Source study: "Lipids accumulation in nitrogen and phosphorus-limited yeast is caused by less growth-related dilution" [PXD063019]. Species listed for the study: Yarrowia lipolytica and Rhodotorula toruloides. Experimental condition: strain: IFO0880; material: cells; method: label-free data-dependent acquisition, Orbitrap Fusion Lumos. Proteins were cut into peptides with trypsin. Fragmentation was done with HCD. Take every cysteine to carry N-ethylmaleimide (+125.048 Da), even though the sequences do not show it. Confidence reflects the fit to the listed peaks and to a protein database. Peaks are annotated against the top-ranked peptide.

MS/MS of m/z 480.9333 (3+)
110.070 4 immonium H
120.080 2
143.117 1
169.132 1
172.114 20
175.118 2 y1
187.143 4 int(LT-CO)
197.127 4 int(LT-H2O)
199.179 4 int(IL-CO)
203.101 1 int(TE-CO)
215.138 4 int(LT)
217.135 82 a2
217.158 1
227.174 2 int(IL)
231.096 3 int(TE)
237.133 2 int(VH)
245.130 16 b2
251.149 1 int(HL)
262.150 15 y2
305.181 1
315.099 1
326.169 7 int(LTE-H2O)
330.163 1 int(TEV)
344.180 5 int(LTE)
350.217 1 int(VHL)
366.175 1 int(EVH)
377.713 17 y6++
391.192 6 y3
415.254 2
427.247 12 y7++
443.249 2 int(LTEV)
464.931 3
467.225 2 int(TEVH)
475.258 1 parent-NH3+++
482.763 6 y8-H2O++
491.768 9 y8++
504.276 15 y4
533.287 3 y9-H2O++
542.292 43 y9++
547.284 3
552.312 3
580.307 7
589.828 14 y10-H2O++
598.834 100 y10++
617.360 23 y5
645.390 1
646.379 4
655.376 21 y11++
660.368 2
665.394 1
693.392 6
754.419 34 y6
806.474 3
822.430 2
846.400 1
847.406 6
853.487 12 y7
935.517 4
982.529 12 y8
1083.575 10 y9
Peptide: MILTEVHLLESR, confident
Mods: none | Molecular formula: C63H109N17O19S | Mass error: -1.8 ppm | Measured neutral mass: 1439.778 Da | Stretches of unproven order: none